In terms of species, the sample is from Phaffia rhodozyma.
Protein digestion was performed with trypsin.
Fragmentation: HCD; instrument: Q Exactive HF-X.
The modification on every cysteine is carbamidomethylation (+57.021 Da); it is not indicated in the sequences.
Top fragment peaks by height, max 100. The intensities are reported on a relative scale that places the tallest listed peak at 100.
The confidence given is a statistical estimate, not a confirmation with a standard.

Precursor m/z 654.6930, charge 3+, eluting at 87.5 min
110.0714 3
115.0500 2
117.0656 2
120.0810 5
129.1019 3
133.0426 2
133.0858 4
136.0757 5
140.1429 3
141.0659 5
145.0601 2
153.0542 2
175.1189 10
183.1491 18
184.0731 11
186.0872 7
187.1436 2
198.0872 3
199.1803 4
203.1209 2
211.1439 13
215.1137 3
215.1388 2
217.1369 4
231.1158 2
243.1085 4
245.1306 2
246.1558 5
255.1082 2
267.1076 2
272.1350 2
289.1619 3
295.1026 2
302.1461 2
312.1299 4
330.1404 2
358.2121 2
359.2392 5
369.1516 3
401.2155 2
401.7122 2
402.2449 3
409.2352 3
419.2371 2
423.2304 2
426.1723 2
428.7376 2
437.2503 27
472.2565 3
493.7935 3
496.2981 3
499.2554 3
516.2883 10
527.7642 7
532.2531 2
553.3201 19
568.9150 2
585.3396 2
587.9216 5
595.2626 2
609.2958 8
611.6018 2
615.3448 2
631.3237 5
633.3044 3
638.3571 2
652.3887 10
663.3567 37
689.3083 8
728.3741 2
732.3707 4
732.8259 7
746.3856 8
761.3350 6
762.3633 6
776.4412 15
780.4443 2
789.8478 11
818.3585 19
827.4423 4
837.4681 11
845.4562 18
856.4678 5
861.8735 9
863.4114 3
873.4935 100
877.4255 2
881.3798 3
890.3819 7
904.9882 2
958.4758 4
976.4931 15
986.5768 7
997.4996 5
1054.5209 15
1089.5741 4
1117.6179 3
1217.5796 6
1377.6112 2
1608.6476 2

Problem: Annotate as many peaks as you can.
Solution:
175.1189 → y1+
289.1619 → y2+
402.2449 → y3+
516.2883 → y4+
663.3567 → y5+
776.4412 → y6+
873.4935 → y7+
437.2503 → y7++
986.5768 → y8+
493.7935 → y8++
1117.6179 → y9+
215.1388 → b2+
615.3448 → b5+
746.3856 → b6+
845.4562 → b7+
423.2304 → b7++
976.4931 → b8+
1089.5741 → b9+
272.1350 → y2-NH3+
856.4678 → y7-NH3+
428.7376 → y7-NH3++
728.3741 → b6-H2O+
827.4423 → b7-H2O+
958.4758 → b8-H2O+
187.1436 → a2+
183.1491 → int. LP-CO
203.1209 → int. MV-CO
211.1439 → int. LP
217.1369 → int. ML-CO
231.1158 → int. MV
245.1306 → int. ML
358.2121 → int. PLF
401.2155 → int. TK[GG]G
472.2565 → int. PLFN
532.2531 → int. K[GG]GTM
585.3396 → int. PLFNI
120.0810 → imm(F)

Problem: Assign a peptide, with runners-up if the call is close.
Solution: ITK[GG]GTMVMLPLFNINR, 99%
Further peaks fit a co-eluting peptide: GGAGSGGGSCYGCGQVGHLAR/3 at m/z 655.62, with b2+ 115.0500, b3+ 186.0872, b4+ 243.1085, y2+ 246.1558, b5+ 330.1404, y3+ 359.2392, y4+ 496.2981, y5+ 553.3201, y6+ 652.3887, y7+ 780.4443, y8+ 837.4681, y9+ 997.4996, y10+ 1054.5209, y11+ 1217.5796, y12+ 1377.6112